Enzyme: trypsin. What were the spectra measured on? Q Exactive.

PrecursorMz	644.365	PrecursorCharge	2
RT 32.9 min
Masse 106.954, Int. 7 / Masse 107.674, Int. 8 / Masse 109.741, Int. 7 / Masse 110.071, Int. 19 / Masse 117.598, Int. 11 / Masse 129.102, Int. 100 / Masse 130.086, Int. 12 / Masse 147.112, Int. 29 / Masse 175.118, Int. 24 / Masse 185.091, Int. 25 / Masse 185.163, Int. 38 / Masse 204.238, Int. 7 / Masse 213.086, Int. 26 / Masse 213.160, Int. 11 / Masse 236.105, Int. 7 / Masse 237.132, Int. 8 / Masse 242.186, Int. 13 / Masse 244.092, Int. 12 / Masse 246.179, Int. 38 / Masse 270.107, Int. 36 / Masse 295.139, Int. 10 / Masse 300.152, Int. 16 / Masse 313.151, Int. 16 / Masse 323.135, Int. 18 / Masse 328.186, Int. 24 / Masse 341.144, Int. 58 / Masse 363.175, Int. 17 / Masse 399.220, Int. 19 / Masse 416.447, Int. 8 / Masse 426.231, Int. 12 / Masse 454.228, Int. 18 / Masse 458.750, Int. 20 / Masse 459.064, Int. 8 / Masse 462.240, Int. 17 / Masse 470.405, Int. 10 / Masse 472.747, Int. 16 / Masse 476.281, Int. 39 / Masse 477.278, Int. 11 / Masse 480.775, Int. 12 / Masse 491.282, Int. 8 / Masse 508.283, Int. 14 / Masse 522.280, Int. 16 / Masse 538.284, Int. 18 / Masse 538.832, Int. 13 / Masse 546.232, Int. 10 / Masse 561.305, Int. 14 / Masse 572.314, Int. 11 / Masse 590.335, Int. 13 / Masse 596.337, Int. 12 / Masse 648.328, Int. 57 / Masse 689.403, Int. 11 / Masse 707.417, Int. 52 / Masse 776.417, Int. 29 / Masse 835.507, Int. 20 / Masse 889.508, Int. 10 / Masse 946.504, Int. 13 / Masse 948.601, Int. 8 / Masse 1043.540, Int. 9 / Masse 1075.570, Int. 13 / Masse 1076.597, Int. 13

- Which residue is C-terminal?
  Arginine (R)

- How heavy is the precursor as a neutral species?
  1286.715 Da; that is (m/z − 1.00728) times 2.

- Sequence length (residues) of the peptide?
  Residue count: 12.

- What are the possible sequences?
  VLDALKGN[Deamidated]TVTR
Assignment confidence: 98%

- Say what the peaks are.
  175.118 (y1), 185.163 (a2), 213.160 (b2), 300.152 (int LDA), 328.186 (b3), 399.220 (b4), 476.281 (y4), 480.775 (y9(2+)), 538.284 (y10(2+)), 648.328 (y6), 776.417 (y7), 889.508 (y8), 1075.570 (y10)

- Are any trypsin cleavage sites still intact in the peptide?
  Yes, 1; the enzyme did not cut after K6.

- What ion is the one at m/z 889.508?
  The peak at m/z 889.508 comes from y8, that is, the last 8 residues (LKGNTVTR), charge 1+.

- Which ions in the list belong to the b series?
  b2, b3 and b4.

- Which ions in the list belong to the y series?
  y1, y4, y6, y7, y8, y9 and y10.